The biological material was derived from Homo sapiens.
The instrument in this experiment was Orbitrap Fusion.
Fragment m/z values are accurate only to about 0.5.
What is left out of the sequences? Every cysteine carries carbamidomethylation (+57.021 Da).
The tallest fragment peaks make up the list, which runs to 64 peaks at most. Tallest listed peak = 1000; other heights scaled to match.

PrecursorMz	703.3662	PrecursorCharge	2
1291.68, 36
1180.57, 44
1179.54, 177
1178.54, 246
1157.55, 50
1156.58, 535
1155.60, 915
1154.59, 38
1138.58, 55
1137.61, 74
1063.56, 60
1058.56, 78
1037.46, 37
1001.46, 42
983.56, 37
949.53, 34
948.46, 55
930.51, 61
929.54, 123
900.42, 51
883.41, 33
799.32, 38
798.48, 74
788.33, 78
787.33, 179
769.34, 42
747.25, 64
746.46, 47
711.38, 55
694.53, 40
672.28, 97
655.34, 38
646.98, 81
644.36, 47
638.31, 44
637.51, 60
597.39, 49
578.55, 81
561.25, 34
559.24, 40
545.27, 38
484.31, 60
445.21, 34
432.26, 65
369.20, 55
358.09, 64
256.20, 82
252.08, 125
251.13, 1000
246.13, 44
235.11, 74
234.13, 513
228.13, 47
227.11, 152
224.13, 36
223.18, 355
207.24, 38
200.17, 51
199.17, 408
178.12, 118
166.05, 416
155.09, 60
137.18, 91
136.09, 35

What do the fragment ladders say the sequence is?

Precursor m/z 703.3662 at 2+ works out to 1404.718 Da neutral mass.

y series (read from the C-terminus; start 19.018, water plus a proton):
y? 155.09: +136.07 = a gap, left open
y? 256.20: +101.11 = T
y? 369.20: +113.00 = L/I
y? 484.31: +115.11 = D
y? 597.39: +113.08 = L/I
y? 711.38: +113.99 = N
y? 798.48: +87.10 = S
y? 929.54: +131.06 = M
y? 1058.56: +129.02 = E
y? 1155.60: +97.04 = P
Remainder from the last y ion to MH+: 250.13 = possibly H + L/I, or S + Y (order not shown)

With a proton (1.007) as the starting point, the b ladder from the N-terminus reads:
b2 251.13: +250.12 = possibly H + L/I, or S + Y (order not shown)
b? 1037.46: +786.33 = a gap, left open
Step from the final b ion to the whole peptide (MH+ - H2O): 350.25 = a gap, left open

These singly charged ions give only part of the sequence: <250.12>PEMSNLDLT<136.07>. Each L may be isoleucine.

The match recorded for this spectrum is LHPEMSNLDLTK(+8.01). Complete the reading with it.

250.12 Da is LH, whose residues add up to 250.143.
136.07 Da is K(+8.01), whose residues add up to 136.109.
The peptide's calculated mass is 1404.716 Da.

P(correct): 99%
Explained peaks: 251.13 -> b2, 1155.60 -> y10, 1156.58 -> y10 M+1, 223.18 -> a2, 929.54 -> y8, 137.18 -> y1-H2O, 256.20 -> y2, 578.55 -> y10++, 646.98 -> y11++, 1058.56 -> y9, 798.48 -> y7, 1137.61 -> y10-H2O, 930.51 -> y8 M+1, 484.31 -> y4, 155.09 -> y1, 369.20 -> y3, 711.38 -> y6, 597.39 -> y5, 799.32 -> y7 M+1, 1037.46 -> b9